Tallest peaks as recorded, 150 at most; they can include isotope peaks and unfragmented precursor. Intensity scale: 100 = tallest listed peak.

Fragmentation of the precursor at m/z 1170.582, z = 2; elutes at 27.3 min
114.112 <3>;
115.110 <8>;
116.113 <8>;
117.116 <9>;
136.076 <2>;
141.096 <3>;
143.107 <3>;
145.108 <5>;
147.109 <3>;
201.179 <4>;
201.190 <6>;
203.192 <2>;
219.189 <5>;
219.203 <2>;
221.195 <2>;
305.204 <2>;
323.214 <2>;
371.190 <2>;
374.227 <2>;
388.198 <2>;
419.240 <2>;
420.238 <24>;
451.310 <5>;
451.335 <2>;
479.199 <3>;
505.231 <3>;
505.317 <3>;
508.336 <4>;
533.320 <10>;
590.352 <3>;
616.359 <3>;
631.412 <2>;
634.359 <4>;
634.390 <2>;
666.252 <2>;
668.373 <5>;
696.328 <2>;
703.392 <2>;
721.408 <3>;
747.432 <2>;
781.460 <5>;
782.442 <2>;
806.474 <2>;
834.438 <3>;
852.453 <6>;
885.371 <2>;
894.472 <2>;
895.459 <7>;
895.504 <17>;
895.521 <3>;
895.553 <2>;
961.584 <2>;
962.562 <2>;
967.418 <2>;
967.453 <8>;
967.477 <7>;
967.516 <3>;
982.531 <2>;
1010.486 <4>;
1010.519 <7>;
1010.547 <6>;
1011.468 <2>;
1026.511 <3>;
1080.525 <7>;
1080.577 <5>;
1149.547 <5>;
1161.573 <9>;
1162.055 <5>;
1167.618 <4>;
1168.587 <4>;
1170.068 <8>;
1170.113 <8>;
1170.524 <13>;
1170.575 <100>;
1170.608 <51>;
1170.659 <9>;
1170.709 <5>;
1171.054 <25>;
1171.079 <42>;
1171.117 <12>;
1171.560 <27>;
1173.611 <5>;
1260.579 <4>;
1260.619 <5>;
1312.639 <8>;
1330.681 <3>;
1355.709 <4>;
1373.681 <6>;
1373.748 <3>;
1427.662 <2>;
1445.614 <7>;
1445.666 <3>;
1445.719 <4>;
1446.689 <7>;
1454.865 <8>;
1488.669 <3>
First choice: (+304.21)-DLTSMDLSYN(+0.98)NLC(+57.02)GK(+304.21) (fairly high, 95%)
Elemental formula: C85[13C]14H162N24[15N]2O34S2 | Theoretical neutral mass: 2339.1599 Da | Intensity explained: 31% | Bonds covered: 14 of 14 | Observed mass: 2339.149 Da
Assignments: reporter ion 114.112, reporter ion 115.110, reporter ion 116.113, reporter ion 117.116, Y immonium 136.076, b1 420.238, y1 451.310, a2 505.317, y2 508.336, b2 533.320, b3-H2O 616.359, b3 634.359, y3 668.373, b4-H2O 703.392, b4 721.408, y4 781.460, b5-H2O 834.438, b5 852.453, y13-H2O++ 895.459, y5 895.504, b6 967.477, y6 1010.519, b7 1080.577, b8-H2O 1149.547, precursor-H2O++ 1161.573, precursor-NH3++ 1162.055, b8 1167.618, y7 1173.611, y8 1260.619, b9-H2O 1312.639, b9 1330.681, y9-H2O 1355.709, y9 1373.681, b10-H2O 1427.662, b10 1445.666

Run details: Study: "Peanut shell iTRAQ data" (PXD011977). The sample was obtained from Arachis hypogaea. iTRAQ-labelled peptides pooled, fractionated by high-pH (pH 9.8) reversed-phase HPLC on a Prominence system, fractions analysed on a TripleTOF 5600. Recorded for this sample: run type: fraction series; material: shell; extract: high-pH reversed-phase peptide fraction; itraq channels: mixed treatment conditions. Proteins were proteolysed with trypsin. Instrument: TripleTOF 5600.